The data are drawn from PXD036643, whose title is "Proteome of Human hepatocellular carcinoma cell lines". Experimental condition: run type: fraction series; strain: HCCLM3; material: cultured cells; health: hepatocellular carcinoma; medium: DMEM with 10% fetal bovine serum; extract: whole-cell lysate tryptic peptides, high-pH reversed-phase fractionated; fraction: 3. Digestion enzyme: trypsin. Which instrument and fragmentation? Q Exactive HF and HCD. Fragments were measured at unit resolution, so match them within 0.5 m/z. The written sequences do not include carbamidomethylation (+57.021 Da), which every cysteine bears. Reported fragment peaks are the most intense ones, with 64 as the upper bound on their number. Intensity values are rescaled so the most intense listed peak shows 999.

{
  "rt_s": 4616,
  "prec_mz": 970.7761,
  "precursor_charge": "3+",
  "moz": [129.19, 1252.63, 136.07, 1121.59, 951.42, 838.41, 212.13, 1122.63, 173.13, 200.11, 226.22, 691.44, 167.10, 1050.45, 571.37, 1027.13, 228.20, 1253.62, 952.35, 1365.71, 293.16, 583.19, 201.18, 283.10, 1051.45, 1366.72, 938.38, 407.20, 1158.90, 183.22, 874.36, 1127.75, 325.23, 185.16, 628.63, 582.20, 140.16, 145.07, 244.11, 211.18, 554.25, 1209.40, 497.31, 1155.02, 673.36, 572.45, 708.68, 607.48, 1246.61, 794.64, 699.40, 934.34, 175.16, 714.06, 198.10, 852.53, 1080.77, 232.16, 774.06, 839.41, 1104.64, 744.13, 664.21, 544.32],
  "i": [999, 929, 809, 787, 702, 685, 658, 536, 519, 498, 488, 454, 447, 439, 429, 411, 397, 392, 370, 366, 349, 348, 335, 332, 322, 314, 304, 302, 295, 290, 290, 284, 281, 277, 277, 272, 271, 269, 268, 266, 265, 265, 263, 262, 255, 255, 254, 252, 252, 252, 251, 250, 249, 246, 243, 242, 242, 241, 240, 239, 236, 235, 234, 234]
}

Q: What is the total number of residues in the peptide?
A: It contains 27 residues.

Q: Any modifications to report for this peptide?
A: No modifications to list.

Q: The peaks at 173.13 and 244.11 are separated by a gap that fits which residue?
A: Here the gap is 70.98, a match for alanine (A) with its residue mass of 71.04.

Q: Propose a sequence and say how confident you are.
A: TAAGSGHPTSCCSAAEIMAVLFFHTMR, probability 0.99

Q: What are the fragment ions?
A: y1 +R 175.16, y3 +TM 407.20, y4 +H 544.32, y5 +F 691.44, y6 +F 838.41, y7 +L 951.42, y8 +V 1050.45, y9 +A 1121.59, y10 +M 1252.63, y11 +I 1365.71, b2 +TA 173.13, b3 +A 244.11, b7 582.20, b15++ 708.68, y9-NH3 1104.64, b4-H2O 283.10, b14-H2O++ 664.21, a2 145.07, a7 554.25, y16+++ or b13-H2O++ 628.63, b14++ or y5-H2O 673.36, y7 iso1 952.35, y8 iso1 1051.45, y9 iso1 1122.63, y10 iso1 1253.62, y11 iso1 1366.72

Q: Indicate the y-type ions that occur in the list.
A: y1, y3, y4, y5, y6, y7, y8, y9, y10 and y11.